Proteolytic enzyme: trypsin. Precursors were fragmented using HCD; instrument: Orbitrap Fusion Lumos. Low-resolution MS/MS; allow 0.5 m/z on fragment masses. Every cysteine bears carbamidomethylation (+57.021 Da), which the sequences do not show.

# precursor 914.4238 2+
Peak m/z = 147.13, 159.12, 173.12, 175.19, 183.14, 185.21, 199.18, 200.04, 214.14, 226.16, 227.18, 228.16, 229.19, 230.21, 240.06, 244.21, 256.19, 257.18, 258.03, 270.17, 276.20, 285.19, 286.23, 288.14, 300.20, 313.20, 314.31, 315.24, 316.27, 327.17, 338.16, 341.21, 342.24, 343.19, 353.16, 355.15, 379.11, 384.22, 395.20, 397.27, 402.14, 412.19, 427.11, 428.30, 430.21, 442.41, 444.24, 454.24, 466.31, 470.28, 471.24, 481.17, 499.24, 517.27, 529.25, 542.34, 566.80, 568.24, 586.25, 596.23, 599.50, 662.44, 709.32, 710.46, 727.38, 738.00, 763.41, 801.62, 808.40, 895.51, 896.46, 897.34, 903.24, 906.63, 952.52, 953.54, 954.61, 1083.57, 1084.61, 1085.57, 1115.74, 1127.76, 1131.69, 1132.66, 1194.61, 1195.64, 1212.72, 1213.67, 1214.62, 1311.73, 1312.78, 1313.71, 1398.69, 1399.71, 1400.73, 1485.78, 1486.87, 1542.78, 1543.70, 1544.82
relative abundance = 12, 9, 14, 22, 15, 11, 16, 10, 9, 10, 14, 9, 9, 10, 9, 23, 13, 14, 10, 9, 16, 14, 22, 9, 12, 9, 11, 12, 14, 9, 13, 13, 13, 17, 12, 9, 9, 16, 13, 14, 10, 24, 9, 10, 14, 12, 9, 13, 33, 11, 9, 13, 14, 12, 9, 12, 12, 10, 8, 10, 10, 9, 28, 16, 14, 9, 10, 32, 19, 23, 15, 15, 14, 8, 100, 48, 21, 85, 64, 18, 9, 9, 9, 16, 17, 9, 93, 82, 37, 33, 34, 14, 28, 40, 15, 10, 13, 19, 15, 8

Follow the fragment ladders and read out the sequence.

For the precursor at m/z 914.4238 in charge state 2+, the neutral mass is 1826.833 Da.

The y ions, taken from the C-terminus, build up from water plus a proton (19.018):
y1 175.19: +156.17 = R
y2 338.16: +162.97 = Y
y3 395.20: +57.04 = G
y4 466.31: +71.11 = A
y6 709.32: +243.01 = a gap consistent with D + K/Q, or E + N, or G + W, or R + S
y7 808.40: +99.08 = V
y8 895.51: +87.11 = S
y9 952.52: +57.01 = G
y10 1083.57: +131.05 = M
y11 1212.72: +129.15 = E
y12 1311.73: +99.01 = V
y13 1398.69: +86.96 = S
y14 1485.78: +87.09 = S
y15 1542.78: +57.00 = G
From the last y ion to the whole peptide (MH+): 285.06 = a gap consistent with E + R, or V + W

b ladder, read from the N-terminal end, beginning with a proton (1.007):
b2 173.12: +172.11 = a gap consistent with A + T, or D + G
b3 286.23: +113.11 = L/I
b4 343.19: +56.96 = G
b5 430.21: +87.02 = S
b6 517.27: +87.06 = S

Combined: <gap 172.11>LGSSVEMGSV<gap 243.01>AGYR. These steps give only the mass of each gap. Leu and Ile weigh the same, so both are written L.

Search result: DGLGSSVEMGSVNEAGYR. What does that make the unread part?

172.11 = DG (calculated 172.048)
243.01 = NE (calculated 243.086)
The peptide's calculated mass is 1826.810 Da.

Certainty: 90%
Ions assigned:
y(1) 175.19
y(2) 338.16
y(3) 395.20
y(4) 466.31
y(6) 709.32
y(7) 808.40
y(8) 895.51
y(9) 952.52
y(10) 1083.57
y(10)^2 542.34
y(11) 1212.72
y(12) 1311.73
y(13) 1398.69
y(14) 1485.78
y(15) 1542.78
b(2) 173.12
b(3) 286.23
b(4) 343.19
b(5) 430.21
b(6) 517.27
y(11)-18 1194.61
b(5)-18 412.19
b(6)-18 499.24
b(8)-18 727.38
a(4) 315.24
y(6) iso1 710.46
y(8) iso1 896.46
y(9) iso1 953.54
y(10) iso1 1084.61
y(11)-18 iso1 1195.64
y(11) iso1 1213.67
y(12) iso1 1312.78
y(15) iso1 1543.70